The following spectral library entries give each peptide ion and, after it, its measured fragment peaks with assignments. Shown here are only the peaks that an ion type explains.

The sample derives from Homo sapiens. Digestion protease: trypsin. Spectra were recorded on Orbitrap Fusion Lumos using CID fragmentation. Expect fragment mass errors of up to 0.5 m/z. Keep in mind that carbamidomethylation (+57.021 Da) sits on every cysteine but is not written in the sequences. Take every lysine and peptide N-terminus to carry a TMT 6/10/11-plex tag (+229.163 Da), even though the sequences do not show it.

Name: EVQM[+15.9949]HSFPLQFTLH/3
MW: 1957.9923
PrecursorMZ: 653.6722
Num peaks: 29
269.23 62 y2
428.40 81 y7(2+)
435.82 292 b5(2+)
458.38 50 b2
470.32 372 b6-18(2+)
479.36 765 b6(2+)
517.35 81 y4
543.81 705 b7-18(2+)
552.85 480 b7(2+)
569.34 82 b3-17
586.42 169 b3
587.36 85 b3 13C
601.38 59 b8(2+)
613.82 104 y10(2+)
721.99 374 b10(2+)
733.44 233 b4
795.57 284 b11(2+)
837.08 932 b12-18(2+)
846.07 340 b12(2+)
855.57 999 y7
856.62 152 y7 13C
870.52 129 b5
893.57 868 b13-18(2+)
902.64 640 b13(2+)
1002.59 426 y8
1003.57 80 y8 13C
1089.63 276 y9
1090.65 51 y9 13C
1104.60 104 b7
Chance of being right: 99%